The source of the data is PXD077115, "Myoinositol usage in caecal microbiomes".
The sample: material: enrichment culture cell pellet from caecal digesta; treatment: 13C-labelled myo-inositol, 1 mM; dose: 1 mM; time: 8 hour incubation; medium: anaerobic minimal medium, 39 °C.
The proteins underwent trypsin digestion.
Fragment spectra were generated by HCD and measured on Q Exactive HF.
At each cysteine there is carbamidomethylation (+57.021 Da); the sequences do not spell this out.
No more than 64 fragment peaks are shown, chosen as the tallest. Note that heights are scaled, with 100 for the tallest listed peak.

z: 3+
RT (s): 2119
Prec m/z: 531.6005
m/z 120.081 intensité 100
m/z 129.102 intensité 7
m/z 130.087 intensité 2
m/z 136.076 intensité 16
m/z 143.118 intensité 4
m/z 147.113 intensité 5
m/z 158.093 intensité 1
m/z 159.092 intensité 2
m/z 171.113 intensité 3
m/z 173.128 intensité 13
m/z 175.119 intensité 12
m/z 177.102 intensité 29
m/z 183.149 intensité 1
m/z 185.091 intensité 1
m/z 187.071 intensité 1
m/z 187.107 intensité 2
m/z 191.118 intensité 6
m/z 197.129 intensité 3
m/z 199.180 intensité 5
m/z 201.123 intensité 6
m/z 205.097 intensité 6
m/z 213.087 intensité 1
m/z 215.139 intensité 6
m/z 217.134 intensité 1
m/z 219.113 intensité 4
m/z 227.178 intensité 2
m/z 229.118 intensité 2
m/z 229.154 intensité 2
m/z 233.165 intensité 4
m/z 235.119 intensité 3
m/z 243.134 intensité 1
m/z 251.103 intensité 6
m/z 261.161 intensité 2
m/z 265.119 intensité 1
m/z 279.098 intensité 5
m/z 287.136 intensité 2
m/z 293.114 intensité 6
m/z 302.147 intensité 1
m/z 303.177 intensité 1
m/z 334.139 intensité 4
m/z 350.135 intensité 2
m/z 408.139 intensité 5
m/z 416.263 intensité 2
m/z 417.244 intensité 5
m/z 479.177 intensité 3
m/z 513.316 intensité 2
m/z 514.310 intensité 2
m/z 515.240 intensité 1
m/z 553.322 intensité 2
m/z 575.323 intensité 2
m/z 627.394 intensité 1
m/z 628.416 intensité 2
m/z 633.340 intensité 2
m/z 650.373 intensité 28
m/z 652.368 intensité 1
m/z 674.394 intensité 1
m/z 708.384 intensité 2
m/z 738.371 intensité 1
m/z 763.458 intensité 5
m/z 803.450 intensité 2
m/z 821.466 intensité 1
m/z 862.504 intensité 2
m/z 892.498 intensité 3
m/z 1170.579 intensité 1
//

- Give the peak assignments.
  175.119	y(1) +R
303.177	y(2) +Q
416.263	y(3) +L
553.322	y(4) +H
650.373	y(5) +P
763.458	y(6) +I
892.498	y(7) +E
1170.579	y(9) +DY
205.097	b(2) +GF
158.093	y(1)-NH3
177.102	a(2)
187.071	int(AD)
191.118	int(FA-CO)
215.139	int(EI-CO)
219.113	int(FA)
235.119	int(PH)
243.134	int(EI)
251.103	int(DY-CO)
265.119	int(YE-CO)
279.098	int(DY)
293.114	int(YE)
334.139	int(FAD)
350.135	int(ADY)
408.139	int(DYE)
479.177	int(ADYE)
120.081	immonium F
136.076	immonium Y

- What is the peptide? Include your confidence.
  GFFADYEIPHLQR (near certain)

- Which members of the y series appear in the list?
  y1, y2, y3, y4, y5, y6, y7 and y9.

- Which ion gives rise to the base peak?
  That's immonium F at m/z 120.081, in other words the immonium ion of phenylalanine.

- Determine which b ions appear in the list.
  b2.